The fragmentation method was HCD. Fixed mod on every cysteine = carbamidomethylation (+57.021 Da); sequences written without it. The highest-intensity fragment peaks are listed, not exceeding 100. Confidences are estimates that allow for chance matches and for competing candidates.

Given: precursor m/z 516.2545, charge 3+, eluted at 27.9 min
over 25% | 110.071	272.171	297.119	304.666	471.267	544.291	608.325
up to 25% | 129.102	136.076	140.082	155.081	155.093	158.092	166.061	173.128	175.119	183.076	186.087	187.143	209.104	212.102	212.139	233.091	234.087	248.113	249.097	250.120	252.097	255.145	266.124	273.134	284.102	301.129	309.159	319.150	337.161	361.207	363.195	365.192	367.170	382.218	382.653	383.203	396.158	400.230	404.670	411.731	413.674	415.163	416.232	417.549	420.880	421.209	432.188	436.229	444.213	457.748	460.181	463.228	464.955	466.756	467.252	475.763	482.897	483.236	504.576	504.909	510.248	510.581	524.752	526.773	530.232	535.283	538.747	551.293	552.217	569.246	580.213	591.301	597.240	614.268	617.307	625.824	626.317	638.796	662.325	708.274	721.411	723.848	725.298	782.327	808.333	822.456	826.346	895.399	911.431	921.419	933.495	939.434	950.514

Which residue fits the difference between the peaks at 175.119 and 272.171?
Peak-to-peak difference 97.052; matches proline (P), residue mass 97.053.

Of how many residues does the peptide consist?
13 amino acid residues.

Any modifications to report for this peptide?
Yes, the peptide is modified: cyclisation to pyroglutamate on the N-terminus.

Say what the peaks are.
175.119 -> y(1); 272.171 -> y(2); 400.230 -> y(3); 471.267 -> y(4); 608.325 -> y(5); 304.666 -> y(5)^2; 721.411 -> y(6); 361.207 -> y(6)^2; 822.456 -> y(7); 411.731 -> y(7)^2; 950.514 -> y(8); 475.763 -> y(8)^2; 544.291 -> y(9)^2; 625.824 -> y(10)^2; 417.549 -> y(10)^3; 183.076 -> b(2); 297.119 -> b(3); 460.181 -> b(4); 597.240 -> b(5); 725.298 -> b(6); 826.346 -> b(7); 413.674 -> b(7)^2; 939.434 -> b(8); 538.747 -> b(9)^2; 158.092 -> y(1)-17; 255.145 -> y(2)-17; 382.218 -> y(3)-18; 383.203 -> y(3)-17; 591.301 -> y(5)-17; 933.495 -> y(8)-17; 466.756 -> y(8)-18^2; 467.252 -> y(8)-17^2; 535.283 -> y(9)-18^2; 617.307 -> y(10)-17^2; 580.213 -> b(5)-17; 708.274 -> b(6)-17; 808.333 -> b(7)-18; 404.670 -> b(7)-18^2; 921.419 -> b(8)-18; 530.232 -> b(9)-17^2; 155.081 -> a(2); 432.188 -> a(4); 569.246 -> a(5); 911.431 -> a(8); 510.248 -> precursor-18^3; 510.581 -> precursor-17^3; 186.087 -> internal AN; 209.104 -> internal HA; 266.124 -> internal HQ; 273.134 -> internal YH-28; 301.129 -> internal YH; 337.161 -> internal HAQ; 367.170 -> internal HQT; 110.071 -> Imm-H; 136.076 -> Imm-Y

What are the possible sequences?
{"[Gln->pyro-Glu]-QANYHQTLHAQPR": 0.99}